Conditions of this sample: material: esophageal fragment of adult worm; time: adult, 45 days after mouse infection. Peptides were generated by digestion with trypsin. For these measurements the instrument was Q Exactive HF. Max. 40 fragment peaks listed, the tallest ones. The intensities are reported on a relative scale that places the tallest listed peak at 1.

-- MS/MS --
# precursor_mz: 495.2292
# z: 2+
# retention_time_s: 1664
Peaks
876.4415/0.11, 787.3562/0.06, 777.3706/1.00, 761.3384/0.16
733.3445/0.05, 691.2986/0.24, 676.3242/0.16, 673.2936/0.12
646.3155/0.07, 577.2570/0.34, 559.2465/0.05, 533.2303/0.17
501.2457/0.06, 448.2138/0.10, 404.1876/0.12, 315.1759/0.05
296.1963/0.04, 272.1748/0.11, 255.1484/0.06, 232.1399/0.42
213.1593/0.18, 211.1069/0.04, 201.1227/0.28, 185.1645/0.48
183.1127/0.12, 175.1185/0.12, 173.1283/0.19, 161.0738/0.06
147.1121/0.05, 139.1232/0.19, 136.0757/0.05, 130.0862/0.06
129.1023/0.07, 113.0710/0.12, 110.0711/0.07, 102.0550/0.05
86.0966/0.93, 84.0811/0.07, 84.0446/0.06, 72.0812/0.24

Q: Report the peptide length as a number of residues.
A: A total of 9 residues.

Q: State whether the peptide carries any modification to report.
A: No modifications to list.

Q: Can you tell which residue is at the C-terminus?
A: Arginine, R.

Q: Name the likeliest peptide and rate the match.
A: EVDIEGDGR [99%]

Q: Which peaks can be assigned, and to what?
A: immonium V = 72.08; immonium E-H2O = 84.04; immonium L/I = 86.10; a_1 = 102.06; y_1 = 175.12; a_2 = 201.12; b_2-H2O = 211.11; y_2 = 232.14; y_4 = 404.19; y_5 = 533.23; y_6 = 646.32; y_7 = 761.34
Further peaks fit a co-eluting peptide: IVTVETDGR, charge 2, m/z 495.27; its peaks: b_2 = 213.16; y_4 = 448.21; y_5 = 577.26; y_6 = 676.32; y_7 = 777.37; y_8 = 876.44